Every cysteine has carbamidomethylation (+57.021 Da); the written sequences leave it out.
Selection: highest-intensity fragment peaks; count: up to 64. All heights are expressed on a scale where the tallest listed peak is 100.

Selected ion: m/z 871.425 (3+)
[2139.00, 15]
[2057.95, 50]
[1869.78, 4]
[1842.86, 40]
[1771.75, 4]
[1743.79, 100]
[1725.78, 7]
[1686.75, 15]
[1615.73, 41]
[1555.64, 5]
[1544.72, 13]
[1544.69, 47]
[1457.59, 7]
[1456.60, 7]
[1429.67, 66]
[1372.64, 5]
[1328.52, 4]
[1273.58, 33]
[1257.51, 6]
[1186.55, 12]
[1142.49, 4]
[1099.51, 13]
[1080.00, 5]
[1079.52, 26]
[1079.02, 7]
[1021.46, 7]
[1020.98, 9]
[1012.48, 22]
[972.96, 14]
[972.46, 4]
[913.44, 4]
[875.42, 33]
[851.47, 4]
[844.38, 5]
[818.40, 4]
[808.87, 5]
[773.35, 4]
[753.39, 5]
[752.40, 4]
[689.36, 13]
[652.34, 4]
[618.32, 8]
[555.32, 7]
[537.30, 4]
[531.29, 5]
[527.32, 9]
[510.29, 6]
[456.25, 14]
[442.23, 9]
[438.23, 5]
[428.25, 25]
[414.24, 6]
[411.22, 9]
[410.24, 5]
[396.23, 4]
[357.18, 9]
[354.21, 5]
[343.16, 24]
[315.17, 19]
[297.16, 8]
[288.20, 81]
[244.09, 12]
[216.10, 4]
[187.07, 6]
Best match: IGEGVVNTVGAAN(+0.98)GVSSSHGEASGADLR
Confidence: 99%
PTMs: deamidation on N13
Share of listed intensity explained: 80%
Observed mass: 2611.253 Da
What each peak is:
187.07 int(GE)
216.10 int(NT)
244.09 int(GEG)
288.20 y2
297.16 int(VNT-H2O)
315.17 int(VNT)
343.16 int(GEGV)
357.18 b4
414.24 int(VVNT)
428.25 a5
438.23 b5-H2O
456.25 b5
527.32 a6
531.29 y5
537.30 b6-H2O
555.32 b6
618.32 y6
689.36 y7
752.40 b8-H2O
818.40 y8
851.47 b9-H2O
875.42 y9
972.46 y21^2+
1012.48 y10
1079.02 y23^2+
1099.51 y11
1186.55 y12
1273.58 y13
1372.64 y14
1429.67 y15
1544.69 y16
1615.73 y17
1725.78 y19-H2O
1743.79 y19
1842.86 y20
2057.95 y22
2139.00 b24

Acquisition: Taxonomy: Sordaria macrospora. Sample details: strain: R19027 (wild type); genotype: wild type; genome: PRJNA391581; material: mycelium; time: 7 days; medium: BMM liquid medium; method: trypsin digestion, pH 8. The protease here was trypsin.